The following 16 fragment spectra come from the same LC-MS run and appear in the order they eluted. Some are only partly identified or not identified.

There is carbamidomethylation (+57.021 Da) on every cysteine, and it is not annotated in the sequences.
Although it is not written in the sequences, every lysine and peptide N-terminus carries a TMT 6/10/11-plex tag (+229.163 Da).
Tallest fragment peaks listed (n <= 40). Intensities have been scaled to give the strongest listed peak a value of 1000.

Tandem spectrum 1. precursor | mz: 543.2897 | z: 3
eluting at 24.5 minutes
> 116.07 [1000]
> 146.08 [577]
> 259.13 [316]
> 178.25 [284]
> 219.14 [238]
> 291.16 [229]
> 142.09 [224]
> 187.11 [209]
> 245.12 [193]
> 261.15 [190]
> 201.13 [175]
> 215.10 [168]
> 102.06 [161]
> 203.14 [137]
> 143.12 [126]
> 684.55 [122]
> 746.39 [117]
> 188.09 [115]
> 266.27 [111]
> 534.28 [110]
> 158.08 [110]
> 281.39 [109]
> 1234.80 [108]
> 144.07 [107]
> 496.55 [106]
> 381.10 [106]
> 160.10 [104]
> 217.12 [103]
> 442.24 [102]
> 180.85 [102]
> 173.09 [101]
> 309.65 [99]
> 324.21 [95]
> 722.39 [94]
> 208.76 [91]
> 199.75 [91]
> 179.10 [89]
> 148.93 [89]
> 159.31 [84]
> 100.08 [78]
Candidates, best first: no confident match
Precursor neutral mass: 1626.847 Da

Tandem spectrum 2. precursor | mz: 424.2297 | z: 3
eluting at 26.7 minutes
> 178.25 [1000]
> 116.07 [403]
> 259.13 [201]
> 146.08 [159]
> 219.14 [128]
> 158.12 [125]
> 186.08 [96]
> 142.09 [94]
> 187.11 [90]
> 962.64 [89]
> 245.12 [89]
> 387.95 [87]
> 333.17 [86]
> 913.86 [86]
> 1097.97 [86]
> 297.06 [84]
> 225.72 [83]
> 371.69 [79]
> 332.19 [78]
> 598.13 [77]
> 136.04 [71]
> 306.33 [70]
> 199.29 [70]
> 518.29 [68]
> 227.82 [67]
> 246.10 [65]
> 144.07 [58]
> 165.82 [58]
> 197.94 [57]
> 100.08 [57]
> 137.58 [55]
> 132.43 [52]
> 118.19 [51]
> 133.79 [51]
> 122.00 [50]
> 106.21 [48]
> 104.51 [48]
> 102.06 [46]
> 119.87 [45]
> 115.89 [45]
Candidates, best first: no peptide assigned
Precursor neutral mass: 1269.667 Da

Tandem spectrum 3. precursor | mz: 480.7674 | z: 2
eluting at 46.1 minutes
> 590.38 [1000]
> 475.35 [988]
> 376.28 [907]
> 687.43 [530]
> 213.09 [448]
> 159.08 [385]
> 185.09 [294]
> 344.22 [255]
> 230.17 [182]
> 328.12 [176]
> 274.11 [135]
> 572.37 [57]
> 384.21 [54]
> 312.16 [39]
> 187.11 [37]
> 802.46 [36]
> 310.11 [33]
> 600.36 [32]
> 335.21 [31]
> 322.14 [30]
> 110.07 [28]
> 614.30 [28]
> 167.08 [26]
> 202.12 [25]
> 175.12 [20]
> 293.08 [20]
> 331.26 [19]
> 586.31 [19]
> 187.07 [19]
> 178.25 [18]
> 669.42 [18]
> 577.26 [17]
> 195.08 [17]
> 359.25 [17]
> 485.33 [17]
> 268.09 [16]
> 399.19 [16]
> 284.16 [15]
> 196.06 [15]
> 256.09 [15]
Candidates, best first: unknown
Precursor neutral mass: 959.520 Da

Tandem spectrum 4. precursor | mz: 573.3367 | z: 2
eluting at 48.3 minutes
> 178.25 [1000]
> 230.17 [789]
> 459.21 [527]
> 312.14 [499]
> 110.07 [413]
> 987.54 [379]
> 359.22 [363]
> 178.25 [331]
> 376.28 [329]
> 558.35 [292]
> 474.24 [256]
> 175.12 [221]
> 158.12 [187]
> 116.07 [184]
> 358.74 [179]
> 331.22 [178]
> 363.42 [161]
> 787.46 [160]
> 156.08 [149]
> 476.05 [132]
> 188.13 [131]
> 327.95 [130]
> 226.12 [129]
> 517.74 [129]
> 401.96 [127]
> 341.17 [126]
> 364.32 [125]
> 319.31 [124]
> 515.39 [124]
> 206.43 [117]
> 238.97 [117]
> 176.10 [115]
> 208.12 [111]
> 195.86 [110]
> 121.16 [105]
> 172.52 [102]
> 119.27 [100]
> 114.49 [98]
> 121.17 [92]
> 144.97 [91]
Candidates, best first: no peptide assigned
Precursor neutral mass: 1144.659 Da

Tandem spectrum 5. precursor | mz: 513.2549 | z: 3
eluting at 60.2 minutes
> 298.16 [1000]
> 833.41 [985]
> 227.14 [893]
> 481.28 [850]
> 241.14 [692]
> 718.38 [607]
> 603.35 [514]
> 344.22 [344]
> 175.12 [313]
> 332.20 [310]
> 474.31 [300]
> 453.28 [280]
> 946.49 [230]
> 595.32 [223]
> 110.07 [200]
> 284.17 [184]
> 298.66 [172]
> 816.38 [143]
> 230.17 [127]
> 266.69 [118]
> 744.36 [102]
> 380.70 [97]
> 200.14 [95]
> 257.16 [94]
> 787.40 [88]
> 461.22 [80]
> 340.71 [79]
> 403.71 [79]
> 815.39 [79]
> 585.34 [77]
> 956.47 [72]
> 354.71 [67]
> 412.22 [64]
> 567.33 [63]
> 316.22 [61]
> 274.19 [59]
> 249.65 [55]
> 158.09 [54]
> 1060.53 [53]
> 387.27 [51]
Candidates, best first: none found
Precursor neutral mass: 1536.743 Da

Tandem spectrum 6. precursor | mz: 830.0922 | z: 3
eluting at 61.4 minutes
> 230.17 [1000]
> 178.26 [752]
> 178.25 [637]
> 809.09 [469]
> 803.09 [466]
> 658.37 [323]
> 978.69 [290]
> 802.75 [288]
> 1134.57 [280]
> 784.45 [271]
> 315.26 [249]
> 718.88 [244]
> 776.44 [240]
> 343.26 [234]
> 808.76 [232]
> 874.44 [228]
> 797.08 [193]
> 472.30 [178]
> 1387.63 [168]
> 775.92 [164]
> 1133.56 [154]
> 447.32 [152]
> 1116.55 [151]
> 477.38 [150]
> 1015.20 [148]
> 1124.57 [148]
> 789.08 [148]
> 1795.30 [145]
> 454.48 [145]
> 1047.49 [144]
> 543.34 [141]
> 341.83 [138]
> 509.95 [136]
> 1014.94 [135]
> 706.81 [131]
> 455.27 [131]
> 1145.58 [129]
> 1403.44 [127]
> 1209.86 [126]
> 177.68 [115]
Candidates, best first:
1. IEADTDRDRYM[Oxidation]TAEEAK, probability 90%
Protein match: ATP-dependent Clp protease proteolytic subunit 2 (clpP2, Q24S49) | Precursor neutral mass: 2487.255 Da
Peak assignments: 230.17 -> intact tag; 315.26 -> a1; 343.26 -> b1; 447.32 -> y2; 472.30 -> b2; 543.34 -> b3; 658.37 -> b4; 776.44 -> y5; 808.76 -> parent-CH4SO^3; 809.09 -> parent-CH4SO^3 iso1; 874.44 -> b6; 1145.58 -> b8

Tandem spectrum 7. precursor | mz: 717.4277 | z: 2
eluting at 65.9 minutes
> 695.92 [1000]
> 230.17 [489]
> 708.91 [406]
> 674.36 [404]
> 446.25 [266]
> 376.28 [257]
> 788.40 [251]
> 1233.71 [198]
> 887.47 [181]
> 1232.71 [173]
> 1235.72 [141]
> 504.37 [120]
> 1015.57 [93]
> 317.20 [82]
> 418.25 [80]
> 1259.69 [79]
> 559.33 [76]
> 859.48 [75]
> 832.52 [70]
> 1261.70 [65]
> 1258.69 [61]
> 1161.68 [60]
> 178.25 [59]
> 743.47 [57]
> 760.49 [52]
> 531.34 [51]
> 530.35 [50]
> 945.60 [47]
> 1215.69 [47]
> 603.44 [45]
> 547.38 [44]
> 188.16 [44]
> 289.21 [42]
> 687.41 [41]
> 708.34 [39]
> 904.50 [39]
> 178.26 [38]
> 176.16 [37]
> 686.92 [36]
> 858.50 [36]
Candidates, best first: not identified
Precursor neutral mass: 1432.841 Da

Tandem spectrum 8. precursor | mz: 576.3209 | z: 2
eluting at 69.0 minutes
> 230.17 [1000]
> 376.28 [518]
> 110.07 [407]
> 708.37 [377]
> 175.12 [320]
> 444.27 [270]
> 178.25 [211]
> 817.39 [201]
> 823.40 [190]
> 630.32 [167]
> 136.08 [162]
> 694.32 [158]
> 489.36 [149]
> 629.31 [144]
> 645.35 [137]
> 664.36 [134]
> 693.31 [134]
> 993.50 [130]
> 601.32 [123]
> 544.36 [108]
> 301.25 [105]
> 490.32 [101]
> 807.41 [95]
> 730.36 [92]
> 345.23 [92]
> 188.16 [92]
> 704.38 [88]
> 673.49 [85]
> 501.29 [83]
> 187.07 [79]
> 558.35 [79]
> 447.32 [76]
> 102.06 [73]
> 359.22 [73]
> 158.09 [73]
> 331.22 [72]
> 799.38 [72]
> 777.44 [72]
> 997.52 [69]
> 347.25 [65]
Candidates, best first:
1. EAVYDGLR, probability 30%
Precursor neutral mass: 1150.627 Da
Peak assignments: 102.06 -> immonium E; 136.08 -> immonium Y; 158.09 -> y1-NH3; 175.12 -> y1; 230.17 -> intact tag; 331.22 -> a1; 345.23 -> y3; 359.22 -> b1; 704.38 -> y6-H2O; 807.41 -> b5

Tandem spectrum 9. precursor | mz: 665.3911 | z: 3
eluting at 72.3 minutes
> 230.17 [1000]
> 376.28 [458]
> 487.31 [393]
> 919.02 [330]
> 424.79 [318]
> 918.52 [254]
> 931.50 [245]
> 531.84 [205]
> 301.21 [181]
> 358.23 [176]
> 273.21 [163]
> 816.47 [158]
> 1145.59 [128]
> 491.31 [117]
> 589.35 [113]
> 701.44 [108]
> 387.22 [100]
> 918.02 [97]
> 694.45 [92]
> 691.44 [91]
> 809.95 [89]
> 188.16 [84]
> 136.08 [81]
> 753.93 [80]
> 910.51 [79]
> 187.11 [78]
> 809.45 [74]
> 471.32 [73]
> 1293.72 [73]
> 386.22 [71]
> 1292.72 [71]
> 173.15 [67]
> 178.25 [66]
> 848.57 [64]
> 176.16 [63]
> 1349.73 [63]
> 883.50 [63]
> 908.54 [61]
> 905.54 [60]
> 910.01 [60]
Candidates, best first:
1. AGIM[Oxidation]EIADIFVVNK, probability 40%
Precursor neutral mass: 1993.151 Da
Peak assignments: 230.17 -> intact tag; 273.21 -> a1; 301.21 -> b1; 358.23 -> b2; 376.28 -> y1; 471.32 -> b3

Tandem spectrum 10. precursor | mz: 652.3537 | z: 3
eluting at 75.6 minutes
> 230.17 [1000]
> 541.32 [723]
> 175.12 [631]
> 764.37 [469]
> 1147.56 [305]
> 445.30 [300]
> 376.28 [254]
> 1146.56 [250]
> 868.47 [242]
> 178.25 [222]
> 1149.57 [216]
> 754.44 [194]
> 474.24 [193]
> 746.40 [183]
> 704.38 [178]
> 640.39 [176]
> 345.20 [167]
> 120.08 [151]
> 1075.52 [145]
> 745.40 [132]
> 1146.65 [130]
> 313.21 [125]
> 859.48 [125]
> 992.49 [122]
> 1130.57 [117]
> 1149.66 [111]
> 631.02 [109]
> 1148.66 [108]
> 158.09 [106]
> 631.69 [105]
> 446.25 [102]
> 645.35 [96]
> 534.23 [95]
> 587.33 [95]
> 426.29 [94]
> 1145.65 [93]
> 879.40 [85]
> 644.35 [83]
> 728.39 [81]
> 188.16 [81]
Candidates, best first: no peptide assigned
Precursor neutral mass: 1954.039 Da

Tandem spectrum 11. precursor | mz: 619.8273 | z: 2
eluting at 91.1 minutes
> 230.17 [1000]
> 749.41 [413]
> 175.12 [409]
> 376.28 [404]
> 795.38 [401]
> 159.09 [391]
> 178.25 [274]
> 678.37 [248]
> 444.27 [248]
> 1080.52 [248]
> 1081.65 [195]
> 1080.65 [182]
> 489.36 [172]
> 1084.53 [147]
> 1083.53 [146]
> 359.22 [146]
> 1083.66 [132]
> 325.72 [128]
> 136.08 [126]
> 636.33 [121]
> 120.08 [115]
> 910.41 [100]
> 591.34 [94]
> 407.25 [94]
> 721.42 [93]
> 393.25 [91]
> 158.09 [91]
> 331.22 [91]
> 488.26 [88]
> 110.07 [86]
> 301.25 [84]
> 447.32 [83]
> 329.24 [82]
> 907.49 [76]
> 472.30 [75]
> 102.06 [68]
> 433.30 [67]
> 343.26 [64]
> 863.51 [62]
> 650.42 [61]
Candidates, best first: no confident match
Precursor neutral mass: 1237.640 Da

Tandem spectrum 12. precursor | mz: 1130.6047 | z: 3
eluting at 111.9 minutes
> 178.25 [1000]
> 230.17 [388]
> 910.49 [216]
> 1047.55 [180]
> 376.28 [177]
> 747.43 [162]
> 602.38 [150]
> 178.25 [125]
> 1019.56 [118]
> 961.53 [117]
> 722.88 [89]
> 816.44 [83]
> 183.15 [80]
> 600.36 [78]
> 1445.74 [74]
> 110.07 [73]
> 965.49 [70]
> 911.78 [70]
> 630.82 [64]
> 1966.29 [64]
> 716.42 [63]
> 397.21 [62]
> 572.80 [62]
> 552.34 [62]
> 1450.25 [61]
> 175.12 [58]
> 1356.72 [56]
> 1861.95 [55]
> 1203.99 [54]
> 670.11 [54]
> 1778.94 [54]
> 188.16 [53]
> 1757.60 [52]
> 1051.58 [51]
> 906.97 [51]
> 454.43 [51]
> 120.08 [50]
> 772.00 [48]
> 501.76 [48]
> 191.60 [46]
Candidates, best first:
1. IEQFYHPLADPETGELIFVSGTNPEK, probability 90%
Protein match: pPIWI-RE three-gene island domain-containing protein (Dhaf_0646, B8FVS5) | Precursor neutral mass: 3388.792 Da
Peak assignments: 110.07 -> immonium H; 120.08 -> immonium F; 230.17 -> intact tag; 376.28 -> y1; 397.21 -> internal-PLAD; 572.80 -> b7^2; 600.36 -> b3; 602.38 -> y3; 716.42 -> y4; 747.43 -> b4; 910.49 -> b5; 961.53 -> y7; 1019.56 -> a6; 1047.55 -> b6

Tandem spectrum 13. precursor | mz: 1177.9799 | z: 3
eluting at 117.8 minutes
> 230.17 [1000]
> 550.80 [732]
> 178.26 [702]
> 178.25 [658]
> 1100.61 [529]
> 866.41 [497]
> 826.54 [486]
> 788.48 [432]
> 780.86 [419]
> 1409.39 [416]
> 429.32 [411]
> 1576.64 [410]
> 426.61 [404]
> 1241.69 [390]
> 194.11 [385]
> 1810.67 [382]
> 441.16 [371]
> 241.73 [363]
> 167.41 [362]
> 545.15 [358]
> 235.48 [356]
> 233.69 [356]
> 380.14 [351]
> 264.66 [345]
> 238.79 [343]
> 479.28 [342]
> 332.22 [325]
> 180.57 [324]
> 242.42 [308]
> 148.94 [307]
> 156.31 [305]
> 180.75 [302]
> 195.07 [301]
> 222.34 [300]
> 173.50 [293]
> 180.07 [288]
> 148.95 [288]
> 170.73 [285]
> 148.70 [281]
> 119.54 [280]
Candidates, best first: no reliable match
Precursor neutral mass: 3530.918 Da

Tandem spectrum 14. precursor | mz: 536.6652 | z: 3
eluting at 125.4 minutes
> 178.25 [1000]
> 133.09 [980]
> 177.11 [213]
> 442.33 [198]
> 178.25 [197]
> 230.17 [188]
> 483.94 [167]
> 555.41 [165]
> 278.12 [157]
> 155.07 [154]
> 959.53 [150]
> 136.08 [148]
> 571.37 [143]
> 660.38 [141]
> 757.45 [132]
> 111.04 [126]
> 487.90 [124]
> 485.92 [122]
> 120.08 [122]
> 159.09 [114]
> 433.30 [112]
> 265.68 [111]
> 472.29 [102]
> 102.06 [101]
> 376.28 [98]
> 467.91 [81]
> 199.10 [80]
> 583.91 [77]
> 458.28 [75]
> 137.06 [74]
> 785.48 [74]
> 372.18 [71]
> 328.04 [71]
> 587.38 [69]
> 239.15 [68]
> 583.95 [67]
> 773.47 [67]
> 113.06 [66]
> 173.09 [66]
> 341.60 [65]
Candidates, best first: no reliable match
Precursor neutral mass: 1606.974 Da

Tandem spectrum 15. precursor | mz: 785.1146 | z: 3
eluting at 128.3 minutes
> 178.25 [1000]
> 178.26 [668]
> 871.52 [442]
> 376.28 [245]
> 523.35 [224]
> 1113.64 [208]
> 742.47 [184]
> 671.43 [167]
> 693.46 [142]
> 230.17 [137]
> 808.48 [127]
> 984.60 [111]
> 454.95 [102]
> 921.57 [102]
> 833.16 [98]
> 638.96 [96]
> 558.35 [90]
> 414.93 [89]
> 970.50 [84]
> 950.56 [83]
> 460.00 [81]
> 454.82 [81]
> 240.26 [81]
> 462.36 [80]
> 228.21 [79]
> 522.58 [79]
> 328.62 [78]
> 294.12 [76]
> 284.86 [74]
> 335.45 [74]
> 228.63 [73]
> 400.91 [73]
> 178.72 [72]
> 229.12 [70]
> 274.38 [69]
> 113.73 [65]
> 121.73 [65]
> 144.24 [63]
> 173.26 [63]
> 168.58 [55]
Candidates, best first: unidentified
Precursor neutral mass: 2352.322 Da

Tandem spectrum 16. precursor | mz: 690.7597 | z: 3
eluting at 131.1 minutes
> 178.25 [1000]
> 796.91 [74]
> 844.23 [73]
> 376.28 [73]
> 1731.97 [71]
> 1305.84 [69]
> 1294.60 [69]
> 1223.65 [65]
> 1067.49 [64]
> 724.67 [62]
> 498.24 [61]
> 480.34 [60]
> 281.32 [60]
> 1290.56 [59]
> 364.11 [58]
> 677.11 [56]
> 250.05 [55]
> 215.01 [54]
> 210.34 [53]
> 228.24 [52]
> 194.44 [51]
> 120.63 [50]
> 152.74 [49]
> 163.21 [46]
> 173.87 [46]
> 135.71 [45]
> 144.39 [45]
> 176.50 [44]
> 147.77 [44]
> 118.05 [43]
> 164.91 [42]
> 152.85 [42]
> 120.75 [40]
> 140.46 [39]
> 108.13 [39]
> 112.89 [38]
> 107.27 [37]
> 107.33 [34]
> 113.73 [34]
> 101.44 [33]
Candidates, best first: no reliable match
Precursor neutral mass: 2069.257 Da

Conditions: Species sampled: Desulfitobacterium hafniense DCB-2. Experimental condition: strain: DCB-2; material: cells; extract: OFF-Gel peptide fraction; fraction: 01. Protein cleavage by trypsin. Fragment spectra were generated by HCD and measured on Orbitrap Fusion Lumos.